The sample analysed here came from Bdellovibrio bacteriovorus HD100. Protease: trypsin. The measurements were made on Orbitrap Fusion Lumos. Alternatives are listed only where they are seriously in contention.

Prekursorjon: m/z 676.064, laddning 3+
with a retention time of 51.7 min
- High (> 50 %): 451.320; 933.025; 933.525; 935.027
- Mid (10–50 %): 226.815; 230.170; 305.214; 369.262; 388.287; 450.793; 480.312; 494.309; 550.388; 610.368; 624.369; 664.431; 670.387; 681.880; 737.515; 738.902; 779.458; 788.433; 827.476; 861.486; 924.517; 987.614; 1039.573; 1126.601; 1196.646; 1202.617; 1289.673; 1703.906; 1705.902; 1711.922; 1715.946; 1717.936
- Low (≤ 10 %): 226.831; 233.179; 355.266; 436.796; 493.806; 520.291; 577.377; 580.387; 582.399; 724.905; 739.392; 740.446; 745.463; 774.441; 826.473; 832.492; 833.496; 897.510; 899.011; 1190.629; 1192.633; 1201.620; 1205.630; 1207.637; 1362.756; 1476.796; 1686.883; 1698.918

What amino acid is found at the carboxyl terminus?
Lysine (K).

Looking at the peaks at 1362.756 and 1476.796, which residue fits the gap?
The gap equals 114.040 and corresponds to asparagine (N), which has a residue mass of 114.043.

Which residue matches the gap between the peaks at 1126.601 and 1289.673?
gap=163.072; residue=tyrosine (Y); residue mass=163.063

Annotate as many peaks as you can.
451.32,y1
494.31,b3++
681.88,b6++
664.43,y3
1039.57,y6
738.90,b7++
779.46,y4
450.79,b2++
550.39,y2
369.26,b1++
737.52,b1
305.21,tag ion
1126.60,y7
670.39,precursor-NH3+++
788.43,b8++
1289.67,y8
624.37,b5++
924.52,y5-H2O
987.61,b3
1362.76,b6
1476.80,b7
520.29,y6++

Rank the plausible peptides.
[TMTpro]-K[TMTpro]YSPYDNVK[TMTpro]
Reliability: 0.99

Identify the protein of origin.
PtrB protein (ptrB, Q6MII2), residues 611 to 619.